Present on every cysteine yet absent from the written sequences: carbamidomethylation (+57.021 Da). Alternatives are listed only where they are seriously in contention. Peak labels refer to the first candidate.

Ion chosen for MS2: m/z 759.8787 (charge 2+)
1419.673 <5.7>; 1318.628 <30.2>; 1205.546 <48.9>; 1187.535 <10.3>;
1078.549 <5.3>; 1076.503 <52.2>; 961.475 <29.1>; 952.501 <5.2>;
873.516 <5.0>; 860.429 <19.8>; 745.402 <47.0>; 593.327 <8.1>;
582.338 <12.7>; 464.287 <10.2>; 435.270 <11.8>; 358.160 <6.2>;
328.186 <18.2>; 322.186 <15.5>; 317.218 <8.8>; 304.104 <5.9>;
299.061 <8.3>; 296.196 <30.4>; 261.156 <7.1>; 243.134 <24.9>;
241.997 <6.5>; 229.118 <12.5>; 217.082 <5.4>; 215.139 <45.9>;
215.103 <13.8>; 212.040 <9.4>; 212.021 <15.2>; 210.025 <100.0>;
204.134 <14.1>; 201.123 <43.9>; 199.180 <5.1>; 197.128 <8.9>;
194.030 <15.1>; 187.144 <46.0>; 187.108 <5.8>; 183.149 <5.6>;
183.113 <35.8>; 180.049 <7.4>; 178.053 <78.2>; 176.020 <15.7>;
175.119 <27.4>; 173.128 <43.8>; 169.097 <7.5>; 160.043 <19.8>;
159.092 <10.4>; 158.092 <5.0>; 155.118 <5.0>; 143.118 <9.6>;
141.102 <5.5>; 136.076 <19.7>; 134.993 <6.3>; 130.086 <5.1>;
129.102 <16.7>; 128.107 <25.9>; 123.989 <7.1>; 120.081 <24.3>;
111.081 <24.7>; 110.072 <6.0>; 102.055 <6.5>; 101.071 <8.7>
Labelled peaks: 175.119 = y1 +R | 322.186 = y2 +F | 435.270 = y3 +L | 582.338 = y4 +F | 745.402 = y5 +Y | 860.429 = y6 +D | 961.475 = y7 +T | 1076.503 = y8 +D | 1205.546 = y9 +E | 1318.628 = y10 +L | 1419.673 = y11 +T | 201.123 = b2 +VT | 158.092 = y1-17 | 1187.535 = y9-18 | 183.113 = b2-18 | 296.196 = b3-18 | 173.128 = a2 | 187.144 = TL-28 internal | 197.128 = TL-18 internal | 215.139 = TL internal | 217.082 = DT internal | 243.134 = LE internal | 358.160 = LED internal | 102.055 = immonium E | 120.081 = immonium F | 136.076 = immonium Y
Sequences that fit:
#1 VTLEDTDYFLFR [0.99]
Modified residues: none
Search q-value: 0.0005
Stretches of unproven order: none

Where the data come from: This one is from Macrostomum lignano. Sample conditions: strain: DV1; material: adhesive footprints. Proteolytic enzyme: trypsin. Measured on Q Exactive (HCD).